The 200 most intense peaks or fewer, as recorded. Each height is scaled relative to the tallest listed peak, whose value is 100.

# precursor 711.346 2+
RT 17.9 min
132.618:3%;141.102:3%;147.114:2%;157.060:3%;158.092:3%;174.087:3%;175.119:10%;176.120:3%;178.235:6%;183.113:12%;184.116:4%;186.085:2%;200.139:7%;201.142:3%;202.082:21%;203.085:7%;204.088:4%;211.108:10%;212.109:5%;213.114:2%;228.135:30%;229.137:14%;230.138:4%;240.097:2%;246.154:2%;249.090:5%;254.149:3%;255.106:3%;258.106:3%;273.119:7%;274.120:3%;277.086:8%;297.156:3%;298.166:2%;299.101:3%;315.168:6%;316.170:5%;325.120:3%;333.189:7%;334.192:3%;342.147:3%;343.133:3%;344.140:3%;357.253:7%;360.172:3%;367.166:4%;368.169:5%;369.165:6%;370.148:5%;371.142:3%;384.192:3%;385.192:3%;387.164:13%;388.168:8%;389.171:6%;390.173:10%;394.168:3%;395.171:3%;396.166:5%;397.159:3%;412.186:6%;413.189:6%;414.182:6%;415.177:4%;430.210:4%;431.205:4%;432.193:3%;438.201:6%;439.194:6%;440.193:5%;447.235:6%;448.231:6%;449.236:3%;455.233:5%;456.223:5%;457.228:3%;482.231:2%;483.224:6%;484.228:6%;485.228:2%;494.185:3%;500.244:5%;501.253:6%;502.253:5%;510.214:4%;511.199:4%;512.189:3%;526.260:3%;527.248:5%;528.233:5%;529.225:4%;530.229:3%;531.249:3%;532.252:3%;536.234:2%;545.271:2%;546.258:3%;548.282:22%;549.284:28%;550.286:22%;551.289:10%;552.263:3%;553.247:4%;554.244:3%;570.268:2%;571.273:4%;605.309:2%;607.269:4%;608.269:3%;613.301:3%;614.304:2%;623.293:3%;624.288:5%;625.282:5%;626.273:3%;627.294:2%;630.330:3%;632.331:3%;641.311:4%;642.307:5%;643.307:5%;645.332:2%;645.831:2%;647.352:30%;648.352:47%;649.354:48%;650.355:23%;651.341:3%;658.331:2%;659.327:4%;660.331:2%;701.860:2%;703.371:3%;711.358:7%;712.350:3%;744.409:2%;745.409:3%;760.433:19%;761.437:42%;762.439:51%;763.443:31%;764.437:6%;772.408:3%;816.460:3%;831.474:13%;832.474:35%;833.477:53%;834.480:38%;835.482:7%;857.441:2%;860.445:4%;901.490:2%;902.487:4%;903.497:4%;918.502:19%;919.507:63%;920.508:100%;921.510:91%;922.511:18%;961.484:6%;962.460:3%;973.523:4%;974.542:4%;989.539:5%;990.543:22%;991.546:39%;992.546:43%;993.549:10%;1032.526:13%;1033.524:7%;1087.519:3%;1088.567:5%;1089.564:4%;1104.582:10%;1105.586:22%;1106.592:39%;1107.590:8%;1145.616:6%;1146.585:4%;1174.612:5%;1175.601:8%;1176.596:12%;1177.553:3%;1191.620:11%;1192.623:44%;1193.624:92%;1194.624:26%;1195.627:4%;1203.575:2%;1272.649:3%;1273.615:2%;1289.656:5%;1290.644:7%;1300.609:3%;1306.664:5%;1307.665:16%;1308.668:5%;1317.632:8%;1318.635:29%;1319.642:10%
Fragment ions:
147.114: y1
249.090: a2
277.086: b2
357.253: y3
390.173: b3
745.409: y7
860.445: y8
961.484: y9
1032.526: y10
1033.524: y10 isotope
1145.616: y11
Proposed sequence: M(+15.99)EIATDEASTPIK - strong
Modified residues: oxidation on M1; Calculated monoisotopic mass: 1420.6756 Da; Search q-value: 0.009; Source protein: Uncharacterized protein (I4F81_012472, A0ACC3CIR9); Protein positions: 128-140

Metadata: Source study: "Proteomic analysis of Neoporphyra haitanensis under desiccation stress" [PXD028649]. The biological source of the sample is Pyropia haitanensis. The study asks how the intertidal red alga Neoporphyra haitanensis responds at the protein level to desiccation and rehydration cycling. Thalli were air-dried to set relative water contents and then rehydrated. These runs compare fully hydrated thalli with thalli dried to 5% relative water content, using label-free proteomics. Sample details: material: thalli; treatment: desiccation to 5% relative water content. The digesting enzyme was trypsin. Setup: Orbitrap Fusion Lumos, HCD.